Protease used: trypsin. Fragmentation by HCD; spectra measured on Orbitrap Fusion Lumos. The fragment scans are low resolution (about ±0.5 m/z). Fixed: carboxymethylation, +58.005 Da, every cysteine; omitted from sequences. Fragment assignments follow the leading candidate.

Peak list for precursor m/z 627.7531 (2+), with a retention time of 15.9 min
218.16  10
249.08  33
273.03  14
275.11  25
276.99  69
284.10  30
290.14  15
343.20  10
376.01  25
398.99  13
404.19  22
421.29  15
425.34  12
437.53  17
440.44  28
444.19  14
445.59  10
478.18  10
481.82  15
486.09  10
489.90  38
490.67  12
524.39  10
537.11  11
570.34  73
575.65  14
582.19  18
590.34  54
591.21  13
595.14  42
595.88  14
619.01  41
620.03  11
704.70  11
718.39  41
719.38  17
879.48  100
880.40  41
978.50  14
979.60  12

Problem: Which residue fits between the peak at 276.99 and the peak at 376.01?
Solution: The difference is 99.02, which corresponds to valine (V), residue mass 99.07.

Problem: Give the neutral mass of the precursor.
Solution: 1253.492 Da, the result of (m/z minus 1.00728) times 2.

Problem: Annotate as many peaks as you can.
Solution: y2+ +AK = 218.16 | y3+ +G = 275.11 | y4+ +E = 404.19 | y6+ +GE = 590.34 | y7+ +K = 718.39 | y8+ +C = 879.48 | y8++ = 440.44 | y9+ +V = 978.50 | y9++ = 489.90 | y10++ +C = 570.34 | b2+ +DC = 276.99 | b3+ +V = 376.01 | b4+ +C = 537.11 | a2+ = 249.08 | parent-H2O++ = 619.01 | y6+ isotope = 591.21 | y7+ isotope = 719.38 | y8+ isotope = 880.40

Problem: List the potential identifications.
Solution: DCVCKGEEGAK
Estimated confidence: 0.99